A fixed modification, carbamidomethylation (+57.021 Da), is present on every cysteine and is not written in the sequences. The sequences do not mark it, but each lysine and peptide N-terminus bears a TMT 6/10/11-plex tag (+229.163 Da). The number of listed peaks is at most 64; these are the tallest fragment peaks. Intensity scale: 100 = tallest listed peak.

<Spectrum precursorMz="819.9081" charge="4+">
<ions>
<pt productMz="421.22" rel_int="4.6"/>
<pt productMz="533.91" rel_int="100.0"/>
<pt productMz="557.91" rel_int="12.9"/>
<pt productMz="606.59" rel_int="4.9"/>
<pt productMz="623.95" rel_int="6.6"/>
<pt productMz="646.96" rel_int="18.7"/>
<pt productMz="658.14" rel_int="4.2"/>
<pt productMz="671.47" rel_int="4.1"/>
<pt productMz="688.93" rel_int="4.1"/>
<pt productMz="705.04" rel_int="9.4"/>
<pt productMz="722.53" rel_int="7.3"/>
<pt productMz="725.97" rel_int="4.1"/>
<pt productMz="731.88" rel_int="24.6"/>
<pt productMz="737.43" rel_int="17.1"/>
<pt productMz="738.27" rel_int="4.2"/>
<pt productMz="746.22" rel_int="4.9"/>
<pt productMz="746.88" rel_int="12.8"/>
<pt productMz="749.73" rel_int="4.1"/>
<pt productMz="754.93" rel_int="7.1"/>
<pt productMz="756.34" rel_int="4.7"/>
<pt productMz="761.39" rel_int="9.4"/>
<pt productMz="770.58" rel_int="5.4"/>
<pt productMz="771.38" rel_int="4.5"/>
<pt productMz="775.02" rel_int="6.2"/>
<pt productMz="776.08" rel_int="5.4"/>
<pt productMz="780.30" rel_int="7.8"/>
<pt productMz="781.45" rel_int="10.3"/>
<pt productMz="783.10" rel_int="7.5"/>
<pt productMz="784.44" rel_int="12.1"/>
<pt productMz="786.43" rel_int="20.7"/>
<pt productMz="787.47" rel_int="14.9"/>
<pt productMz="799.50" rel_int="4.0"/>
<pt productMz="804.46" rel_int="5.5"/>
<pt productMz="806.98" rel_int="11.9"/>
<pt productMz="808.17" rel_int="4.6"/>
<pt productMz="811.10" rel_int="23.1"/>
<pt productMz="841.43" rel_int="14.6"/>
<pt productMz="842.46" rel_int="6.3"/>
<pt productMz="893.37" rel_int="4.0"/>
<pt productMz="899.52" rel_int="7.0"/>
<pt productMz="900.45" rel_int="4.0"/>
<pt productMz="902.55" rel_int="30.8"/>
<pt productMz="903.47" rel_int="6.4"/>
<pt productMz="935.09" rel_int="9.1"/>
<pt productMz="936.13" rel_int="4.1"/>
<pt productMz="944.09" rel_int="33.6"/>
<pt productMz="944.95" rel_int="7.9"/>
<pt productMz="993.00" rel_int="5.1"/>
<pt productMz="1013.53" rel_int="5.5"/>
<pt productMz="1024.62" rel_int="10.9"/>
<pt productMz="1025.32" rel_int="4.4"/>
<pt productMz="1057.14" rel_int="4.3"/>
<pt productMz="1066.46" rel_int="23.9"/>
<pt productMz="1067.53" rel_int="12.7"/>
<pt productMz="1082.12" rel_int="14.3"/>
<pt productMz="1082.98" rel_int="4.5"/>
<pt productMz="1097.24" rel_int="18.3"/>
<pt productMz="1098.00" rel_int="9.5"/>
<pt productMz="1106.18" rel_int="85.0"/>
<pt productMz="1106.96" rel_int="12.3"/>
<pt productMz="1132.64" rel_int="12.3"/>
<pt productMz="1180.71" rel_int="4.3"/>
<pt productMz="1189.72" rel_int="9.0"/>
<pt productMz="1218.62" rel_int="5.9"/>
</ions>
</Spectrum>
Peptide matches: no reliable match
Observed mass: 3275.603 Da

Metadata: Biological source: Homo sapiens. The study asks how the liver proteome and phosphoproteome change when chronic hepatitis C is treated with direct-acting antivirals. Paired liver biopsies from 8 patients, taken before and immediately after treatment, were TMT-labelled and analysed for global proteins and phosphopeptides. Sample conditions: material: liver biopsy; clinical group: chronic hepatitis C virus infection; treatment: before and after direct-acting antiviral therapy mixed in TMT plex. The instrument was Orbitrap Fusion. The fragment scans are low resolution (about ±0.5 m/z).